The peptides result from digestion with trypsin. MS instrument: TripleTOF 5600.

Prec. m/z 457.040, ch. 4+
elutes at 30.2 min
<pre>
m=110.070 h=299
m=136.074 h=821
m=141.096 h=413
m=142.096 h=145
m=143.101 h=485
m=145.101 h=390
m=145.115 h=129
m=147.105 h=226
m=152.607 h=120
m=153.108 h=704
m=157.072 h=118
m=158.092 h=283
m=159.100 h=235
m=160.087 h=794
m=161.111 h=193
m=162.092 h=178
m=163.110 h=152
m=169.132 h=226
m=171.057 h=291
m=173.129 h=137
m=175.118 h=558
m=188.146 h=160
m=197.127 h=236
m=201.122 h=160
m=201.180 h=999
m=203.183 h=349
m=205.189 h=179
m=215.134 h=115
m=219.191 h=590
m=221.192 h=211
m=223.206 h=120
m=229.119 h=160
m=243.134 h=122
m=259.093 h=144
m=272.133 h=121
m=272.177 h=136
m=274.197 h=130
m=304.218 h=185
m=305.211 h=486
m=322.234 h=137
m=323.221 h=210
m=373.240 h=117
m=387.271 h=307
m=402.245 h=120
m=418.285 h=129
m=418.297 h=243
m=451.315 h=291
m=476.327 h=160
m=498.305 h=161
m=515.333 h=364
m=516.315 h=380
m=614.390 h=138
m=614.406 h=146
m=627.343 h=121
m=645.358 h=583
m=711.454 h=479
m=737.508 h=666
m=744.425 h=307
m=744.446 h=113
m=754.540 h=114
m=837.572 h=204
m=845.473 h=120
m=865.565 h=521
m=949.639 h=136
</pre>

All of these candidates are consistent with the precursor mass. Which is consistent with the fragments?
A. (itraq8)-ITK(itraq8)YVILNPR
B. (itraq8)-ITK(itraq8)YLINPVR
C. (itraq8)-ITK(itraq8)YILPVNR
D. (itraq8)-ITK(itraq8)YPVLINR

Final answer: D, (itraq8)-ITK(itraq8)YPVLINR.

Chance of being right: 99%
Fragment assignments: 136.074 -> imm Y, 175.118 -> y1, 305.211 -> intact tag, 711.454 -> y6, 515.333 -> y4, 158.092 -> y1-NH3, 418.297 -> b1, 498.305 -> y4-NH3, 476.327 -> b3(2+), 614.406 -> y5, 272.133 -> y2-NH3, 402.245 -> y3
Further peaks fit a co-eluting peptide: (itraq8)-K(itraq8)QITVEELVR (4+, m/z 456.53): 387.271 -> y3, 516.315 -> y4, 645.358 -> y5, 744.425 -> y6, 845.473 -> y7